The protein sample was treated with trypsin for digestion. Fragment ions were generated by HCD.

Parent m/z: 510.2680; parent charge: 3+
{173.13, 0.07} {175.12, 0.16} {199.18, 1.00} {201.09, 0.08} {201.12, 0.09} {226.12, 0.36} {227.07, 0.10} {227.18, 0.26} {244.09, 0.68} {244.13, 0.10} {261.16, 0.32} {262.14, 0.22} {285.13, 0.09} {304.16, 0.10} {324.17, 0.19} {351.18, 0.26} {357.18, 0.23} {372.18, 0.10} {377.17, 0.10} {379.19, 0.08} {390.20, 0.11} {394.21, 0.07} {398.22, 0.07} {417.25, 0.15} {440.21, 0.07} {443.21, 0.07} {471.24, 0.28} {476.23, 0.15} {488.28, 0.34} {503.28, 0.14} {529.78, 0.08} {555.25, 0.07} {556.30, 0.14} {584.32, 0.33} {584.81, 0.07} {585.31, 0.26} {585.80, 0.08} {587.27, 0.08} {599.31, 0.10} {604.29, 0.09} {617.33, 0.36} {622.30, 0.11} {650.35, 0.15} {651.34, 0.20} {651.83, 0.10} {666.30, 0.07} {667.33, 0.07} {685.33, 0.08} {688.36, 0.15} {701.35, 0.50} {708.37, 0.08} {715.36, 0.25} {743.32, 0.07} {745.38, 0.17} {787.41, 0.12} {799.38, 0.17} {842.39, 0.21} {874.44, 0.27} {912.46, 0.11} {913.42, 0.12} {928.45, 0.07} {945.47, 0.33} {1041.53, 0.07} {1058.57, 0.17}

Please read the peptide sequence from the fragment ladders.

Precursor m/z 510.2680, charge 3+, neutral mass 1527.782 Da.

y ladder (C-terminus first), start = water + proton (19.018):
y2 262.14: +243.12 = a gap that could be D + K, or R + S
y3 377.17: +115.03 = D
y4 476.23: +99.06 = V
y5 604.29: +128.06 = Q
y6 701.35: +97.06 = P
y8 945.47: +244.12 = a gap that could be F + P, or L/I + M
y9 1058.57: +113.10 = L/I
The whole peptide (MH+) lies 470.22 above the last y ion, matching residues left unassigned

From the N-terminus, the b series, with one proton (1.007) as its origin:
b(n) 324.17: +323.16 = residues left unassigned
b(n) 471.24: +147.07 = F
b(n) 584.32: +113.08 = L/I
b(n) 715.36: +131.04 = M

b 715.36 plus y 701.35 differs from the neutral mass plus two protons by 113.09 = L/I

Reading, N- to C-terminus: <gap 323.16>FLMLPQVD<gap 243.12> (unresolved stretches are given as masses). L stands for leucine or isoleucine, which have the same mass.

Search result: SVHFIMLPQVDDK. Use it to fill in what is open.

The gap of 323.16 is SVH, calculated 323.159.
The gap of 243.12 is DK, calculated 243.122.
Whole peptide: calculated 1527.776 Da, measured 1527.782.

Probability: 99%
Assignments: y2-18 (244.13), y2 (262.14), b3 (324.17), y6^2 (351.18), y3 (377.17), HFI internal (398.22), PQVD internal (440.21), b4 (471.24), y4 (476.23), y9^2 (529.78), PQVDD internal (555.25), b5 (584.32), y5-17 (587.27), y5 (604.29), y6 (701.35), b6 (715.36), y8-17 (928.45), y8 (945.47), y9-17 (1041.53), y9 (1058.57)
Further peaks fit a co-eluting peptide: LLDQLASHFIENK/3 at m/z 509.95, with b2 (227.18), y2 (261.16), y3 (390.20), y4 (503.28), y5 (650.35), y6 (787.41), y7 (874.44)